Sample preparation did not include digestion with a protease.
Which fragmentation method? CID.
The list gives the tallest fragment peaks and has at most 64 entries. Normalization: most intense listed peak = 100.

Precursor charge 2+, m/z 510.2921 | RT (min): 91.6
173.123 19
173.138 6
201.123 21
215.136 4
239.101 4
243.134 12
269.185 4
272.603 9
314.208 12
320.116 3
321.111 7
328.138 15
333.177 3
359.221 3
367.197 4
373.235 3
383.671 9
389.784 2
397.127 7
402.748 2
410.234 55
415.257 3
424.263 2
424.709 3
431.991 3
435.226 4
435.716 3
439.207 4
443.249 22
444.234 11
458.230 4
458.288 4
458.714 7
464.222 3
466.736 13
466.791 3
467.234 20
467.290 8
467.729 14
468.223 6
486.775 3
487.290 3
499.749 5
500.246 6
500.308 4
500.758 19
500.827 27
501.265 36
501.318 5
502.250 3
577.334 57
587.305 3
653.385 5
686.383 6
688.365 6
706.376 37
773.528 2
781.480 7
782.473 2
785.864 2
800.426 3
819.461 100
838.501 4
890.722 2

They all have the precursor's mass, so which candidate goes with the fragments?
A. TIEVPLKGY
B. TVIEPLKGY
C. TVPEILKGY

TVIEPLKGY (B).

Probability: 0.99
Peak identities:
ion	m/z
y2	239.10
y3	367.20
y5	577.33
y6	706.38
y7	819.46
y7++	410.23
b2	201.12
b3	314.21
b4	443.25
b6	653.39
b7	781.48
b8	838.50
y6-H2O	688.37
a4	415.26
internal IE	243.13